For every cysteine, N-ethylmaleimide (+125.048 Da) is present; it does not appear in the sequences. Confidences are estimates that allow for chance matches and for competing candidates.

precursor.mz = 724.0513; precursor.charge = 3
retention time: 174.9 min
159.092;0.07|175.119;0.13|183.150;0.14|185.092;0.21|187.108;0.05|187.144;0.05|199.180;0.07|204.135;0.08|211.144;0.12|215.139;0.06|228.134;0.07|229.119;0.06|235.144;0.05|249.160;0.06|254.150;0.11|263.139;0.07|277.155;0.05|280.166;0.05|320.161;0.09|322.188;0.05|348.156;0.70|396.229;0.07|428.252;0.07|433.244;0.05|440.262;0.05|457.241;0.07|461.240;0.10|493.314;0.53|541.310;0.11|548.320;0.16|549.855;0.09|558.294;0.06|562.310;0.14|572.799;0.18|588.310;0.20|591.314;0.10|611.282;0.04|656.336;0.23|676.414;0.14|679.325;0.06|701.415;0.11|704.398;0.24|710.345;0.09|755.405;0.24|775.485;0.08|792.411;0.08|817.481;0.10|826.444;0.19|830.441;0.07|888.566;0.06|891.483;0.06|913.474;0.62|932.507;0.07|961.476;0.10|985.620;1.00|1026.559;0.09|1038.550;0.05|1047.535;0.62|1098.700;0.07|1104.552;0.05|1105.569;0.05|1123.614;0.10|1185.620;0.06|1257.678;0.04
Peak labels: 187.108 = y2-NH3+ | 204.135 = y2+ | 320.161 = y6-NH3++ | 428.252 = b4+ | 440.262 = y4+ | 457.241 = y9++ | 541.310 = y5+ | 562.310 = y11++ | 572.799 = b10++ | 591.314 = b5+ | 656.336 = y6+ | 704.398 = b6+ | 755.405 = y7+ | 817.481 = b7+ | 826.444 = y8+ | 913.474 = y9+ | 932.507 = b8+ | 1026.559 = y10+ | 1047.535 = b9+ | 1123.614 = y11+ | 1257.678 = b11+
Ranking:
1. KADIYLLDDPLSAVDTHVGK	near certain
Chemical formula: C97H156N24O32 | Explained intensity: 39% | Backbone bonds with an ion: 14 of 19 | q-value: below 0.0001 | From protein: LD17001p (rdog, Q961D3) | Measured neutral mass: 2169.132 Da | Stretches of unproven order: K1-I4, H17-V18, G19-K20

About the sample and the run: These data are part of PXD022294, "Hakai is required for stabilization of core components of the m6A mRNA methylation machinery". In terms of species, the sample is from Drosophila melanogaster. Sample details: strain: S2R+; material: cells; genotype: control knockdown (lacZ dsRNA). The proteins were cleaved with trypsin. Fragmentation by HCD; spectra measured on Q Exactive Plus.